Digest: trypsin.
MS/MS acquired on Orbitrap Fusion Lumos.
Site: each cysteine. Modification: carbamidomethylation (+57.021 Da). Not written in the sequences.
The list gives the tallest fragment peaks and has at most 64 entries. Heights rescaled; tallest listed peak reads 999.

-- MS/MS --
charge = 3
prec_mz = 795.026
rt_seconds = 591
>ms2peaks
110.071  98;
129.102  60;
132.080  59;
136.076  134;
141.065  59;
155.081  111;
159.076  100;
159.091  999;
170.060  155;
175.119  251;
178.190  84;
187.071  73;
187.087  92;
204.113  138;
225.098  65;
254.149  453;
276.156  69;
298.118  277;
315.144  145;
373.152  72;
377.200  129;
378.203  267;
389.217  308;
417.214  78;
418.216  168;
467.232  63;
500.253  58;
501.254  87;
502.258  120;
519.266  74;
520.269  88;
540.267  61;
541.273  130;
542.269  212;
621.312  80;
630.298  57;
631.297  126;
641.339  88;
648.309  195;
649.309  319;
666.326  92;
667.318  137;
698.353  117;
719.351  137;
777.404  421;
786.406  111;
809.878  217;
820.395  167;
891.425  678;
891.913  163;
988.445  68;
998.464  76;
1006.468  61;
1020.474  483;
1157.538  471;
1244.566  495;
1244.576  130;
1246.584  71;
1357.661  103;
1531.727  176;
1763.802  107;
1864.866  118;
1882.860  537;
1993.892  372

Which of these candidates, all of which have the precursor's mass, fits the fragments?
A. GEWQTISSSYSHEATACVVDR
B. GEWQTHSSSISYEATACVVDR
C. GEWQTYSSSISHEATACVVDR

C fits best.

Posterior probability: 0.99
Fragment assignments: H immonium 110.071; Y immonium 136.076; a2 159.076; W immonium 159.091; y1 175.119; b2 187.071; internal-SH 225.098; internal-WQ 315.144; b3 373.152; y3 389.217; y5-H2O 630.298; y5-NH3 631.297; y5 648.309; y6 719.351; y15 2+ 809.878; y7 820.395; y8 891.425; y9 1020.474; y10 1157.538; y11 1244.566; y12 1357.661; y14 1531.727; y16-H2O 1763.802; y17-H2O 1864.866; y17 1882.860; y18-NH3 1993.892